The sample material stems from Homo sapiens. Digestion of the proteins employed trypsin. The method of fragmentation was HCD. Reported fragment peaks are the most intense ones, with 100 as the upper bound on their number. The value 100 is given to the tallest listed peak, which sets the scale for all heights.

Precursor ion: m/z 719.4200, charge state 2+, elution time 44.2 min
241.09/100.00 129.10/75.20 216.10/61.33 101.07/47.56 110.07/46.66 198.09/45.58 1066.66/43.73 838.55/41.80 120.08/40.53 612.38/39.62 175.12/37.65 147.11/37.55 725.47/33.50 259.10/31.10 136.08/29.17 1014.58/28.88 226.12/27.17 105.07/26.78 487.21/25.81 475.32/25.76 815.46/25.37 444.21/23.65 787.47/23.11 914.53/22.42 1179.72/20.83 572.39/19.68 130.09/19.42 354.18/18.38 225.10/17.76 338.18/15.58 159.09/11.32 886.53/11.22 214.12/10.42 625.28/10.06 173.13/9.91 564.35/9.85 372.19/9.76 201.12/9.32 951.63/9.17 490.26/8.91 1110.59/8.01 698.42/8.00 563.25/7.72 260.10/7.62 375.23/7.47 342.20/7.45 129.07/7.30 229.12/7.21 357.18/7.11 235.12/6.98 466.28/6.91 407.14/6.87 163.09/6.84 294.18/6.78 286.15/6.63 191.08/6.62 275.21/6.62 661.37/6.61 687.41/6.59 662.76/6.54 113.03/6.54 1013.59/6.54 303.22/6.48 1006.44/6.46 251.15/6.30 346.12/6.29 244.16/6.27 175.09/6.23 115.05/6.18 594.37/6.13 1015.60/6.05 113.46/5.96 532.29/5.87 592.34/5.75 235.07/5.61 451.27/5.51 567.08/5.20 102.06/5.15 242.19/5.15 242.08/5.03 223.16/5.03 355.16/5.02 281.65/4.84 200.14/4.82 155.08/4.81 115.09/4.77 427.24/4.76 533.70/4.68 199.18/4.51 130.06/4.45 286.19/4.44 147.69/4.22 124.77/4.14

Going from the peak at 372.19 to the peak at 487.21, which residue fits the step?
The observed gap, 115.02, agrees with the residue mass of aspartate (D), 115.03.

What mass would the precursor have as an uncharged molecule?
1436.825 Da, i.e. (m/z − 1.00728) × 2.

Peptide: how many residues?
12 residues in total.

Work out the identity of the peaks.
y1 +K at 147.11 | y2 +K at 275.21 | y4 +SL at 475.32 | y5 +H at 612.38 | y6 +I at 725.47 | y7 +I at 838.55 | y8 +I at 951.63 | y9 +D at 1066.66 | b2 +[Carbamyl]-SQ at 259.10 | b3 +L at 372.19 | b4 +D at 487.21 | y1-H2O at 129.10 | y1-NH3 at 130.09 | y5-H2O at 594.37 | b2-H2O at 241.09 | b2-NH3 at 242.08 | b3-H2O at 354.18 | b3-NH3 at 355.16 | int IHS at 338.18 | int LDI at 342.20 | int QLD at 357.18 | int IIHS at 451.27 | int HSLK at 466.28 | immonium Q at 101.07 | immonium H at 110.07

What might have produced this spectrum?
[Carbamyl]-SQLDIIIHSLKK, probability 90%